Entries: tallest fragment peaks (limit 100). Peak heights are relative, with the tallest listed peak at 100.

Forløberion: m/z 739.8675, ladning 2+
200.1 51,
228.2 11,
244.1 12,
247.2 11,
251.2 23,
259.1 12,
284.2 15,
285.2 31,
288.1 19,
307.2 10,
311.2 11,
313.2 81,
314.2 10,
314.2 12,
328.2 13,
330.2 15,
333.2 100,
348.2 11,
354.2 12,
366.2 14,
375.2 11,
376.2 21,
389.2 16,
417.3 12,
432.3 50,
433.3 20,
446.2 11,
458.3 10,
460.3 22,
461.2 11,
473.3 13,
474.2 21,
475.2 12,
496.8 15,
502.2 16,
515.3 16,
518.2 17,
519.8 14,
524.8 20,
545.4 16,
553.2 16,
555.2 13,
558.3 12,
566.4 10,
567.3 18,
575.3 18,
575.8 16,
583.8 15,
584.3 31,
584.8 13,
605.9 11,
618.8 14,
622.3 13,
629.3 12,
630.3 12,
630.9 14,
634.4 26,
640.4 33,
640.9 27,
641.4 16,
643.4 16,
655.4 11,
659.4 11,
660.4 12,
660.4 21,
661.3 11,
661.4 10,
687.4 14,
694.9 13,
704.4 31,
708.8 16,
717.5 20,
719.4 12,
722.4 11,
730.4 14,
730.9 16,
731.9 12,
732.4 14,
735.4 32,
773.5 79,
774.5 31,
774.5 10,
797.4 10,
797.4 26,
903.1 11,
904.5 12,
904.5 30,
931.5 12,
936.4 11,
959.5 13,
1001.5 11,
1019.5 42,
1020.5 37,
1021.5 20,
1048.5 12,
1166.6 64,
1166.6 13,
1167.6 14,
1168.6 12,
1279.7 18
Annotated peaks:
* 333.2 = y3 +ADK
* 432.3 = y4 +V
* 545.4 = y5 +I
* 659.4 = y6 +N
* 330.2 = y6++
* 773.5 = y7 +N
* 904.5 = y8 +M
* 1019.5 = y9 +D
* 1166.6 = y10 +F
* 583.8 = y10++
* 1279.7 = y11 +I
* 640.4 = y11++
* 704.4 = y12++ +Q
* 200.1 = b2 +AQ
* 313.2 = b3 +I
* 460.3 = b4 +F
* 575.3 = b5 +D
* 244.1 = y2-H2O
* 1001.5 = y9-H2O
* 558.3 = b5-NH3
* 285.2 = a3
* 730.9 = parent-H2O++
* 433.3 = y4 13C
* 774.5 = y7 13C
Candidates, best first:
- AQIFDMNNIVADK (firm)
Modifications: none | Chemical formula: C64H103N17O21S | Calculated mass: 1477.7235 Da | Mass error: -2.1 ppm | Backbone bonds with an ion: 10 of 12 | From protein: Endopolyphosphatase (PPN1, Q04119) | Organism: Saccharomyces cerevisiae | Precursor neutral mass: 1477.720 Da

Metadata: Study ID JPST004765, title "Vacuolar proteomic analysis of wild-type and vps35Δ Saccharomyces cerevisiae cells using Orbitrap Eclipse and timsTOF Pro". The sample originates from Saccharomyces cerevisiae. The sample: strain: BY4741; material: isolated vacuoles; genotype: wild type; time: stationary phase. The enzyme used for digestion was trypsin. MS2 resolution: low (0.5 m/z tolerance).